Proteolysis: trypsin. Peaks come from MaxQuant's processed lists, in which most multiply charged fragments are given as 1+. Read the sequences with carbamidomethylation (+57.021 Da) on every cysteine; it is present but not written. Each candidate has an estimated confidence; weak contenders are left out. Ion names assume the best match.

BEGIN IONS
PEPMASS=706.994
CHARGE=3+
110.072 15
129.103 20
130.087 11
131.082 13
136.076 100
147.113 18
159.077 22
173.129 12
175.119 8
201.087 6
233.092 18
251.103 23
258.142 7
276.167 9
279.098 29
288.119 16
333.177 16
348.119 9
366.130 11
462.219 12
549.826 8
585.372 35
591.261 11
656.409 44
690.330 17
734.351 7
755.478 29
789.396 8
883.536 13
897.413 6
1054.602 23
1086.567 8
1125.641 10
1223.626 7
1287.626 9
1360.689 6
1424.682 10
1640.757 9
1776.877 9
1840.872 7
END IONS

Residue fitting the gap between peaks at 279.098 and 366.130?
The gap amounts to 87.032; the matching residue is serine (S) at residue mass 87.032.

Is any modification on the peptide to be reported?
Yes, the peptide bears oxidation on M10.

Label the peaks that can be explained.
y1 (147.113), y3 (333.177), y4 (462.219), y5 (591.261), y6 (690.330), y7 (789.396), y11 (1287.626), y12 (1424.682), y14 (1640.757), y16 (1840.872), b2 (279.098), b3 (366.130), y1-H2O (129.103), y1-NH3 (130.087), y2-H2O (258.142), y10-CH4SO (1086.567), y11-CH4SO (1223.626), y12-CH4SO (1360.689), y16-CH4SO (1776.877), b3-H2O (348.119), a2 (251.103), H immonium (110.072), Y immonium (136.076)

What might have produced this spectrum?
YDSLTDHHTM(+15.99)LVVEEGEK
Confidence in the match: high, 99%
Next best: n/a

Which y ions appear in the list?
y1, y3, y4, y5, y6, y7, y11, y12, y14 and y16.

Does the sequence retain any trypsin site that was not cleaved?
There are none.